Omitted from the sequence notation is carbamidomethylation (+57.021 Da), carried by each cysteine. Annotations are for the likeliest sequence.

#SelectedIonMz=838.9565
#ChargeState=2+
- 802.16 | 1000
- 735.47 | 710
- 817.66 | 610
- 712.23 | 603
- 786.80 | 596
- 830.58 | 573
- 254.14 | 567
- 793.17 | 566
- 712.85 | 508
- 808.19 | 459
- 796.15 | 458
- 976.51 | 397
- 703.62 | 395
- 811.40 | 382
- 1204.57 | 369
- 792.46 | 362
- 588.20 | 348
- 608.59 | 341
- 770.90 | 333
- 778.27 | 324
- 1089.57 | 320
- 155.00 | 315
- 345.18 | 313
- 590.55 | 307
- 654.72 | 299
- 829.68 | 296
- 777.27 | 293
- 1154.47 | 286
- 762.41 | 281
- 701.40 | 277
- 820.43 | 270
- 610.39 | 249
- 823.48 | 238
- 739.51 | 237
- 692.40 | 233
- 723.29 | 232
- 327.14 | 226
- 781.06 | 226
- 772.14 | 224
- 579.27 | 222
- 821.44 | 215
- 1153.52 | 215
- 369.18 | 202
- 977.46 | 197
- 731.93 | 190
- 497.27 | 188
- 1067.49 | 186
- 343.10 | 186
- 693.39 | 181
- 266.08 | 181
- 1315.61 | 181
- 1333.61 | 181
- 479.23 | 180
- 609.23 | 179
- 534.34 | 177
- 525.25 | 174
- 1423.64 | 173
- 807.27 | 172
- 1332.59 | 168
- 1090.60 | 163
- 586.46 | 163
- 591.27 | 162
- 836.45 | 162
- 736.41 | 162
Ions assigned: 155.00 = y_1, 254.14 = y_2, 327.14 = b_3-H2O, 345.18 = b_3, 369.18 = y_3, 479.23 = y_4-H2O, 497.27 = y_4, 534.34 = b_9(2+), 588.20 = b_5, 610.39 = y_5, 701.40 = b_6, 735.47 = y_12(2+), 770.90 = y_13(2+), 820.43 = b_7-H2O, 976.51 = y_8, 977.46 = y_8 isotope, 1067.49 = b_9, 1089.57 = y_9, 1090.60 = y_9 isotope, 1204.57 = y_10, 1315.61 = y_11-NH3, 1332.59 = y_11, 1423.64 = b_12
Putative IDs:
1. K[Label:13C(6)15N(2)]AHQDIHTQLQDVK[Label:13C(6)15N(2)]: 99%
Mods: a heavy SILAC label on K1 and a heavy SILAC label on K14 | Calculated monoisotopic mass: 1675.8977 Da | Mass error: +0.5 ppm | Share of listed intensity explained: 33% | Backbone bonds with an ion: 11 of 13 | Species: Homo sapiens

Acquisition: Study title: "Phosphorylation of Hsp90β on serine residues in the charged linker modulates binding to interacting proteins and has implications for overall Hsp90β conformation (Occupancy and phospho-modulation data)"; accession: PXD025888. The specimen is from Homo sapiens. Acquisition was done on Orbitrap Fusion. Fragment masses are of low resolution, good to about 0.5 m/z.